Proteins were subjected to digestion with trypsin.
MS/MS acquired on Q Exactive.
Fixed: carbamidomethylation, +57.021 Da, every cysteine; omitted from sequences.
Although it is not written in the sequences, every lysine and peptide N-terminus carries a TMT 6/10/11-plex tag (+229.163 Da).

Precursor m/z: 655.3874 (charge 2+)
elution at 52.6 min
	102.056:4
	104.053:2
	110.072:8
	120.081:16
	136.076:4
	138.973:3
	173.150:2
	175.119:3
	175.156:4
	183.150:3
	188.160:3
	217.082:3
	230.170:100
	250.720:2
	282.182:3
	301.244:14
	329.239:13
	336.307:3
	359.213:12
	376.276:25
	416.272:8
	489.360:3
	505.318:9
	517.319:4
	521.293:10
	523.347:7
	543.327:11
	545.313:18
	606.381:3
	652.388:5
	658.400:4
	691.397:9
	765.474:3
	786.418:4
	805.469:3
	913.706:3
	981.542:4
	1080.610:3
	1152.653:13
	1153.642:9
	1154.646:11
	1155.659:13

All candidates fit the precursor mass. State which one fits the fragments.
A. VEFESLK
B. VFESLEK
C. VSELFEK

C fits best. Totals of matched b and y ions: 4 for A, 5 for B and 10 for C.

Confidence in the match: firm
Peak identities: 376.276 y1 | 505.318 y2 | 652.388 y3 | 765.474 y4 | 981.542 y6 | 329.239 b1 | 416.272 b2 | 545.313 b3 | 658.400 b4 | 805.469 b5 | 301.244 a1 | 517.319 a3 | 102.056 immonium E | 120.081 immonium F | 230.170 whole tag